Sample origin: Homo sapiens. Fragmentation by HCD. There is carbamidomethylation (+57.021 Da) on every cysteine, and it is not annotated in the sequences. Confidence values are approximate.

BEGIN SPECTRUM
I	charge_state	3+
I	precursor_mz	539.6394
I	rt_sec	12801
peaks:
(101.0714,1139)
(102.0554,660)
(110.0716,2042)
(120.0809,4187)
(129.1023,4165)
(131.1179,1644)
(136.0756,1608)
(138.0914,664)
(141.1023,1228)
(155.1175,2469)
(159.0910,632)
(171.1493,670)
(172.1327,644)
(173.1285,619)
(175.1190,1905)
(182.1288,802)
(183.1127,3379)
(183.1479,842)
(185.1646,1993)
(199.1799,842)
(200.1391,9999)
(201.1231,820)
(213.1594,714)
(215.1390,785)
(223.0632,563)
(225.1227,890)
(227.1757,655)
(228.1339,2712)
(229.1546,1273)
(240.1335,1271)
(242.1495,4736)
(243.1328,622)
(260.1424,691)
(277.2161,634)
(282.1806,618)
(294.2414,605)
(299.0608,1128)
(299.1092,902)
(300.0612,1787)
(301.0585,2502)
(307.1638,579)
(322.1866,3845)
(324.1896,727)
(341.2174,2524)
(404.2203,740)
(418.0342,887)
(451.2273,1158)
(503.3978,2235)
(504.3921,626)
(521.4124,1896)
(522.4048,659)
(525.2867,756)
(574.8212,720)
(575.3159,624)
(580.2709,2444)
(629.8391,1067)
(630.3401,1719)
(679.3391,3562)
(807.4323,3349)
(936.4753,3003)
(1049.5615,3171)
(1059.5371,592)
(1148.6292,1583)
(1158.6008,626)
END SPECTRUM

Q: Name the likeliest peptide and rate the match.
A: NLLQVLEKVEEFR - confident

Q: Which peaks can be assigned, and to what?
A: a_2 (200.1391) | internal LQ (242.1495) | imm. F (120.0809) | y_2 (322.1866) | y_5 (679.3391) | y_6 (807.4323) | y_8 (1049.5615) | y_7 (936.4753) | b_2 (228.1339) | b_3 (341.2174) | y_4 (580.2709) | internal VL-CO (185.1646) | y_1 (175.1190) | y_9 (1148.6292) | y_3 (451.2273) | imm. Q (101.0714) | y_10-H2O++ (629.8391) | internal LE-H2O (225.1227) | internal LL-CO (199.1799) | internal LE-CO (215.1390) | y_8++ (525.2867) | y_6++ (404.2203) | b_3-NH3 (324.1896) | y_9++ (574.8212) | internal VL (213.1594) | imm. E (102.0554) | internal LL (227.1757) | internal LE (243.1328)

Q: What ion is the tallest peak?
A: The ion a_2 gives the peak at m/z 200.1391; it corresponds to the first 2 residues (NL), charge 1+, minus CO.

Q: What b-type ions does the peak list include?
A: b2 and b3.

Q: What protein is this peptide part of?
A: Keratin, type II cytoskeletal 80 (KRT80, Q6KB66), residues 156 to 168.

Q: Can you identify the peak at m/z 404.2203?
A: What appears at m/z 404.2203 is y_6++, namely the last 6 residues (KVEEFR), charge 2+.